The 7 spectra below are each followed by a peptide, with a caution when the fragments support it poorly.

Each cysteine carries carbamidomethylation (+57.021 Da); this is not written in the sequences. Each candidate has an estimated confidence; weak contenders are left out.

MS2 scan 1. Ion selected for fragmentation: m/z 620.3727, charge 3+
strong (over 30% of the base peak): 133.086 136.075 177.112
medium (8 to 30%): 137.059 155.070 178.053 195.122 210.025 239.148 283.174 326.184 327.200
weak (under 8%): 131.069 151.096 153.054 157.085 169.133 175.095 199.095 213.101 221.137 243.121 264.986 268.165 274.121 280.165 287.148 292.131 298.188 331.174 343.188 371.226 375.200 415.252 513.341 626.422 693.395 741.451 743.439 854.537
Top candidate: TPIPGVGAAQLLDLPLGVK
Estimated confidence: high, 90%
Lower-ranked matches: none found
Mods: none
Error: +1.9 ppm
Organism: Mus musculus
Order not shown by the fragments: T1-A8, A9-L11, P15-K19
Assigned peaks: 371.226 y7²⁺; 513.341 y5; 626.422 y6; 693.395 b8; 741.451 y7; 854.537 y8

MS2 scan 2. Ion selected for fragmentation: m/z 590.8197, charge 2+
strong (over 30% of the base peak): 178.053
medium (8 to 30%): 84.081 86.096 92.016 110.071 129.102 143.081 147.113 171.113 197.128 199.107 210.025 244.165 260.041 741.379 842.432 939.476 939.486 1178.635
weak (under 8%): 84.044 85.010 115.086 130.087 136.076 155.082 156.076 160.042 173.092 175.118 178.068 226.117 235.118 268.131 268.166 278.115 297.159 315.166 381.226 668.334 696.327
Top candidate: AAVPTSSSVHPK
Estimated confidence: very high, 99%
Lower-ranked matches: none found
Mods: none
Error: +0.1 ppm
Organism: Mus musculus
Order not shown by the fragments: S6-V9
Assigned peaks: 84.081 K-NH3 immonium; 110.071 H immonium; 115.086 a2; 129.102 y1-H2O; 130.087 y1-NH3; 143.081 b2; 147.113 y1; 244.165 y2; 268.166 int AVP; 381.226 y3; 741.379 y7; 842.432 y8; 939.486 y9

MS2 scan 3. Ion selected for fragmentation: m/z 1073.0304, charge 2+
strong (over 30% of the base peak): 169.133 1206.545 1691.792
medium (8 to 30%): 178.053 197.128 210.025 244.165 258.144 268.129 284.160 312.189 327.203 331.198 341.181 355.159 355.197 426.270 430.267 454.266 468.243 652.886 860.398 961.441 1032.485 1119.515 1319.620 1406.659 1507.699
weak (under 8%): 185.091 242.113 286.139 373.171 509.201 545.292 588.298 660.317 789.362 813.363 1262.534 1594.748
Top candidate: SGLPVPSTSISSATAEDDVSPK
Estimated confidence: very high, 99%
Lower-ranked matches: none found
Mods: none
Error: -1.0 ppm
Organism: Mus musculus
Order not shown by the fragments: S1-L3, P21-K22
Assigned peaks: 169.133 int PV-CO; 185.091 int PS; 197.128 int PV; 244.165 y2; 258.144 b3; 268.129 int PST-H2O; 284.160 int VPS; 286.139 int PST; 327.203 a4; 331.198 y3; 355.197 b4; 373.171 int PSTS; 426.270 a5; 430.267 y4; 454.266 b5; 545.292 y5; 660.317 y6; 789.362 y7; 860.398 y8; 961.441 y9; 1032.485 y10; 1119.515 y11; 1206.545 y12; 1319.620 y13; 1406.659 y14; 1507.699 y15; 1594.748 y16; 1691.792 y17

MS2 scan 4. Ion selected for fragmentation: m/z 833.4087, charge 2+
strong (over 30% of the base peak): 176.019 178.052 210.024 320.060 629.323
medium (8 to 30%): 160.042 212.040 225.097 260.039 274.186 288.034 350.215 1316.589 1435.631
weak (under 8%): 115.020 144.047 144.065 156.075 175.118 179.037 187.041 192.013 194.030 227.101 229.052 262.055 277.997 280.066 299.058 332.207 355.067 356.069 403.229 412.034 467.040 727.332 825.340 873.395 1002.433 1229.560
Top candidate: LVHSNLEEDPEEVR
Estimated confidence: very high, 99%
Lower-ranked matches: none found
Mods: none
Error: +1.4 ppm
Organism: Mus musculus
Order not shown by the fragments: L1-V2, N5-L6, E8-D9, P10-E11
Assigned peaks: 175.118 y1; 274.186 y2; 332.207 b3-H2O; 350.215 b3; 403.229 y3; 629.323 y5; 727.332 y12²⁺; 873.395 y7; 1002.433 y8; 1229.560 y10; 1316.589 y11; 1435.631 y12-H2O

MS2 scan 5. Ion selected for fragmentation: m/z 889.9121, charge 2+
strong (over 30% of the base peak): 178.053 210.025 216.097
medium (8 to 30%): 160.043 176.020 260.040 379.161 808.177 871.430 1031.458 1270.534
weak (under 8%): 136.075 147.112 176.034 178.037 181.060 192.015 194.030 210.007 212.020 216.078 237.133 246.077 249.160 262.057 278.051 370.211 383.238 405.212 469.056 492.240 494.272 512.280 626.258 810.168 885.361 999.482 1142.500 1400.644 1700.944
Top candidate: ASGYTFTSYTMHWVK
Estimated confidence: low, 60%
Lower-ranked matches: none found
Assigned peaks: 136.075 Y immonium; 147.112 y1; 216.097 b3; 379.161 b4; 1400.644 y11

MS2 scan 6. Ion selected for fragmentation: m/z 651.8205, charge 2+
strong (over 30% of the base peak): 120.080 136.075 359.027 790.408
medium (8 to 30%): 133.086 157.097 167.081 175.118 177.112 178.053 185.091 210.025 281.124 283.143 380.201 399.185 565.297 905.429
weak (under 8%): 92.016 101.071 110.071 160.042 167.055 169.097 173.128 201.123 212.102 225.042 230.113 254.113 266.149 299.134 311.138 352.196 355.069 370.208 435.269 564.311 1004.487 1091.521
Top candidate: GGPSVDPEELFR
Estimated confidence: very high, 99%
Lower-ranked matches: none found
Mods: none
Error: +1.0 ppm
Organism: Mus musculus
Order not shown by the fragments: G1-P3, P7-E8, L10-F11
Assigned peaks: 120.080 F immonium; 175.118 y1; 212.102 b3; 281.124 b4-H2O; 299.134 b4; 399.185 int PSVD; 435.269 y3; 564.311 y4; 790.408 y6; 905.429 y7; 1091.521 y9

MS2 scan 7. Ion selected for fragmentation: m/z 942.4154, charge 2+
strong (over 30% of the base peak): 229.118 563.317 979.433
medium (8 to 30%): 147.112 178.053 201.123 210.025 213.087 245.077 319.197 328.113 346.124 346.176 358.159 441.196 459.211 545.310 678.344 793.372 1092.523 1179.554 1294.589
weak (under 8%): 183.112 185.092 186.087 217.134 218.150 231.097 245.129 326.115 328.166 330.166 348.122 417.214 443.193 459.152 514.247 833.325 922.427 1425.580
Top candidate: LDETMDSIGEDDPFTAK
Estimated confidence: very high, 99%
Lower-ranked matches: none found
Mods: none
Error: +1.1 ppm
Organism: Mus musculus
Order not shown by the fragments: L1-D2, G9-E10, P13-F14
Assigned peaks: 147.112 y1; 185.092 int DP-CO; 201.123 a2; 213.087 int DP; 217.134 int PF-CO; 218.150 y2; 229.118 b2; 231.097 int ET; 245.077 int DE; 245.129 int PF; 319.197 y3; 328.113 int DDP; 328.166 int PFT-H2O; 330.166 a3; 346.124 int DET; 346.176 int PFT; 348.122 int TMD; 358.159 b3; 417.214 int PFTA; 441.196 b4-H2O; 459.211 b4; 545.310 y5-H2O; 563.317 y5; 678.344 y6; 793.372 y7; 979.433 y9; 1092.523 y10; 1179.554 y11; 1294.589 y12

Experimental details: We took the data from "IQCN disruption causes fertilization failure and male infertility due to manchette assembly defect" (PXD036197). The sample was taken from Mus musculus. The protein sample was treated with trypsin for digestion. Source instrument: Q Exactive HF. These are deconvoluted peaks, so an ion of higher charge, the precursor included, can appear at its 1+ m/z.